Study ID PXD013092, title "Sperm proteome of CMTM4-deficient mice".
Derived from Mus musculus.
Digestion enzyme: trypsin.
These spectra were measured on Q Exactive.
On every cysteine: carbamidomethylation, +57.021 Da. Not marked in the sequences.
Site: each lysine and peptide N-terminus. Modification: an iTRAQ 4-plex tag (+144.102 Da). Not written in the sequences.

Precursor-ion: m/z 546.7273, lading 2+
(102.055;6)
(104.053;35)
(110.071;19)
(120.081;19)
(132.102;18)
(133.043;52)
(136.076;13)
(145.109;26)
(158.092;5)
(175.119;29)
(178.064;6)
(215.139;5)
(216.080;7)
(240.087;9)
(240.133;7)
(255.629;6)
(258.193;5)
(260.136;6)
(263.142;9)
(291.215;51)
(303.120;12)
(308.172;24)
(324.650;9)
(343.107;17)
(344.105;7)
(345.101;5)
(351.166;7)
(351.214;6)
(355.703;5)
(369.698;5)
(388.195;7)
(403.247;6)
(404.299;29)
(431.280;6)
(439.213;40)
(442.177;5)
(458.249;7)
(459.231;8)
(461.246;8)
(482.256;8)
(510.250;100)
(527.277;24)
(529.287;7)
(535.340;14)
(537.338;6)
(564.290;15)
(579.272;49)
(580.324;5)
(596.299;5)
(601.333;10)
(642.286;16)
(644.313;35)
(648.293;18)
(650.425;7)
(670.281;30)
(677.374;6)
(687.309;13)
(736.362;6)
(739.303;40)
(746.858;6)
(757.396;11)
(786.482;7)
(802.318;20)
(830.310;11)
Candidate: YMACCML
ID confidence: almost certain, 98%
Modified residues: only the fixed ones | Molecular formula: C42[13C]3H73N10[15N]O12S4 | Calculated monoisotopic mass: 1091.4394 Da | Mass error: +0.6 ppm
Fragment assignments:
(102.055;6) unknown
(104.053;35) imm M
(110.071;19) unknown
(120.081;19) unknown
(132.102;18) y1
(133.043;52) imm C(cam)
(136.076;13) imm Y
(145.109;26) tag ion
(158.092;5) unknown
(175.119;29) unknown
(178.064;6) unknown
(215.139;5) unknown
(216.080;7) unknown
(240.087;9) unknown
(240.133;7) unknown
(255.629;6) unknown
(258.193;5) unknown
(260.136;6) unknown
(263.142;9) y2
(291.215;51) unknown
(303.120;12) unknown
(308.172;24) b1
(324.650;9) unknown
(343.107;17) unknown
(344.105;7) unknown
(345.101;5) unknown
(351.166;7) unknown
(351.214;6) unknown
(355.703;5) unknown
(369.698;5) unknown
(388.195;7) unknown
(403.247;6) unknown
(404.299;29) unknown
(431.280;6) unknown
(439.213;40) b2
(442.177;5) unknown
(458.249;7) unknown
(459.231;8) unknown
(461.246;8) unknown
(482.256;8) a3
(510.250;100) b3
(527.277;24) unknown
(529.287;7) unknown
(535.340;14) unknown
(537.338;6) unknown
(564.290;15) unknown
(579.272;49) unknown
(580.324;5) unknown
(596.299;5) unknown
(601.333;10) unknown
(642.286;16) a4
(644.313;35) unknown
(648.293;18) unknown
(650.425;7) unknown
(670.281;30) b4
(677.374;6) unknown
(687.309;13) unknown
(736.362;6) unknown
(739.303;40) unknown
(746.858;6) unknown
(757.396;11) unknown
(786.482;7) unknown
(802.318;20) a5
(830.310;11) b5